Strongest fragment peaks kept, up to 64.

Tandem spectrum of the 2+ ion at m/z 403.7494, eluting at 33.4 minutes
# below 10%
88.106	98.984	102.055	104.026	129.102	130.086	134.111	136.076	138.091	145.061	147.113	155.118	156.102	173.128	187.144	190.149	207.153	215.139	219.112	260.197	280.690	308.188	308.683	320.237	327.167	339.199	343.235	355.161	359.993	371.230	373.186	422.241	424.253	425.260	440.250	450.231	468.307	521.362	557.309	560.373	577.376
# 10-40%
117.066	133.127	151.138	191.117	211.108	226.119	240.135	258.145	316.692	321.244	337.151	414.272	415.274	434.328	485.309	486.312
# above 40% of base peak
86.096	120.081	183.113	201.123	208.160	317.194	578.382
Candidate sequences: {"EVGSIIGK(+4)": "99%"}
Modified residues: a SILAC label on K8
Elemental formula: C35H59[2H]4N9O12
Calculated mass: 805.4847 Da
Cleavages seen: 6 of 7
Observed mass: 805.484 Da
Residues whose order the peaks leave open: E1-V2
Assignments: 86.10 is Imm-L/I | 102.06 is a1 | 133.13 is y1-H2O | 134.11 is y1-NH3 | 151.14 is y1 | 190.15 is y2-H2O | 201.12 is a2 | 208.16 is y2 | 211.11 is b2-H2O | 258.15 is a3 | 280.69 is y6-H2O^2+ | 321.24 is y3 | 355.16 is b4-H2O | 371.23 is int. GSII | 434.33 is y4 | 521.36 is y5 | 560.37 is y6-H2O | 578.38 is y6

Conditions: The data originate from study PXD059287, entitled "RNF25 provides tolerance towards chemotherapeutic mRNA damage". organism=Homo sapiens. Digestion of the proteins employed trypsin. Acquisition details: instrument Q Exactive Plus, fragmentation HCD.